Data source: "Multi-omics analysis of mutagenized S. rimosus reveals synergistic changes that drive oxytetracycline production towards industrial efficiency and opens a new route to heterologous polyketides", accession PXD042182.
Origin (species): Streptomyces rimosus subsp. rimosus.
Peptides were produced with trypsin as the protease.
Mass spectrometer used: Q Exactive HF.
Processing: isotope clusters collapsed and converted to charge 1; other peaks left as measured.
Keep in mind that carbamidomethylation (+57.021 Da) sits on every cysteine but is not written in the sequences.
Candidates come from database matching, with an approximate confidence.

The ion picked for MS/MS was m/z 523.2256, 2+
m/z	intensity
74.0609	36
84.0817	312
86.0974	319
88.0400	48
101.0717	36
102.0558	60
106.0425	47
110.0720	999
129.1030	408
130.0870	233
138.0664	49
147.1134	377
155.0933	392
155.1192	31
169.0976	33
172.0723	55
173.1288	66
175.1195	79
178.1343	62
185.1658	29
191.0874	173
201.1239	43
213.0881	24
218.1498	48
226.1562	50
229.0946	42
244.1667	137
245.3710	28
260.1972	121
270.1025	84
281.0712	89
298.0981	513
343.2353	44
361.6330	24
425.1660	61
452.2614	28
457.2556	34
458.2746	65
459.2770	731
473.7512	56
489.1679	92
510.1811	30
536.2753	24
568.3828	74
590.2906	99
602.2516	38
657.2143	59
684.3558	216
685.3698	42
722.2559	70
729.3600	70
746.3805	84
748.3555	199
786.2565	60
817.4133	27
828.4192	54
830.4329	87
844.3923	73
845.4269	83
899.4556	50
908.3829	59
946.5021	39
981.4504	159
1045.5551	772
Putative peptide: HCPDM[Oxidation]EIK
Match confidence: confident
Modified residues: oxidation on M5
Molecular formula: C42H68N12O15S2
Calculated monoisotopic mass: 1044.4369 Da
Precursor error: -0.2 ppm
Matched intensity: 51%
Bond coverage: 6 of 7
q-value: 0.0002
Observed mass: 1044.437 Da
Residues whose order the peaks leave open: P3-D4
Fragment assignments: imm(H) 110.0720, b2 298.0981, y1-H2O 129.1030, y1 147.1134, imm(L/I) 86.0974, imm(K-NH3) 84.0817, y1-NH3 130.0870, y6-CH4SO 684.3558, y6 748.3555, y2 260.1972, PDM[Oxidation]E internal 489.1679, a2 270.1025, y7-CH4SO 844.3923, b6-CH4SO 722.2559, imm(E) 102.0558, b6 786.2565, b5 657.2143, y7 908.3829, imm(D) 88.0400, PDM[Oxidation]EI internal 602.2516, b4 510.1811, y4 536.2753